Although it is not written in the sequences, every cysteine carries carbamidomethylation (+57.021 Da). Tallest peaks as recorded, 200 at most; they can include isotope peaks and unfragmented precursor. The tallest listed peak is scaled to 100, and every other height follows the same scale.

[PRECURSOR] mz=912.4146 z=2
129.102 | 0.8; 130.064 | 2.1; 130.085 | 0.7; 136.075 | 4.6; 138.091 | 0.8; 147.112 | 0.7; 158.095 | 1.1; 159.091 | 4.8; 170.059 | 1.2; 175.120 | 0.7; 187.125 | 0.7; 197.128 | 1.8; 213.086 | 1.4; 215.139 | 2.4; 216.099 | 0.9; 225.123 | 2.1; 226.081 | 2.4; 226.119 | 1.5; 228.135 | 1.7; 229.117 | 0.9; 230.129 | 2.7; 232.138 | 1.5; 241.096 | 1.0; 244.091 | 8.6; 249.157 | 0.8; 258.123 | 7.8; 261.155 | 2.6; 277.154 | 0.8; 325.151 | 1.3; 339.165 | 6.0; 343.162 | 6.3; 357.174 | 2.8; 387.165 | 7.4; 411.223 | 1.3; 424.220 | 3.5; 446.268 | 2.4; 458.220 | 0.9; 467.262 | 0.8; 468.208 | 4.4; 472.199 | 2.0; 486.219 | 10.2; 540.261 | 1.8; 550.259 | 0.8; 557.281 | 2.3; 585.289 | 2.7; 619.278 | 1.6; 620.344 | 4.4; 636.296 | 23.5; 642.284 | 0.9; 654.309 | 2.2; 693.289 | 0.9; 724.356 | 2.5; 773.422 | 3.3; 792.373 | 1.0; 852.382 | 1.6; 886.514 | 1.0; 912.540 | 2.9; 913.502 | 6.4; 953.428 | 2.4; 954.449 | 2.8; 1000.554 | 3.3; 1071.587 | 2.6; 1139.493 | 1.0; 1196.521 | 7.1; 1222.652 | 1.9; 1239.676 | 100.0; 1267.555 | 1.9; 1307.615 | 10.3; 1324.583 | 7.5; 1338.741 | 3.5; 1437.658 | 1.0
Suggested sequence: WAELGAGWTTDPDYNK
Assignment confidence: 99%
Formula: C83H114N20O27 | Calculated mass: 1822.8162 Da | Explained intensity: 29% | Source protein: Peptidase family S33-like protein (Fjoh_2626, A5FGM2) | Residues: 215-230 | Organism: Flavobacterium johnsoniae | Precursor neutral mass: 1822.815 Da
Fragment annotation: 129.102 is y1-H2O, 130.085 is y1-NH3, 136.075 is Imm-Y, 147.112 is y1, 159.091 is Imm-W, 230.129 is a2, 258.123 is b2, 261.155 is y2, 387.165 is b3, 424.220 is y3, 468.208 is y8-H2O²⁺, 557.281 is b5, 619.278 is y5-NH3, 636.296 is y5, 852.382 is y7, 953.428 is y8, 954.449 is b9-H2O, 1139.493 is y9, 1196.521 is y10, 1267.555 is y11, 1324.583 is y12, 1437.658 is y13

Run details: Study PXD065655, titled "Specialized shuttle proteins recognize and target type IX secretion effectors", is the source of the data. In terms of species, the sample is from Flavobacterium johnsoniae. Conditions of this sample: strain: CJ1827 (streptomycin-resistant derivative of ATCC 17061); material: cell lysate; medium: Casitone Yeast Extract (CYE); extract: anti-GFP co-immunoprecipitation after DSSO cross-linking. Digestion was done with trypsin. Which instrument? Q Exactive Plus. These are deconvoluted peaks, so an ion of higher charge, the precursor included, can appear at its 1+ m/z.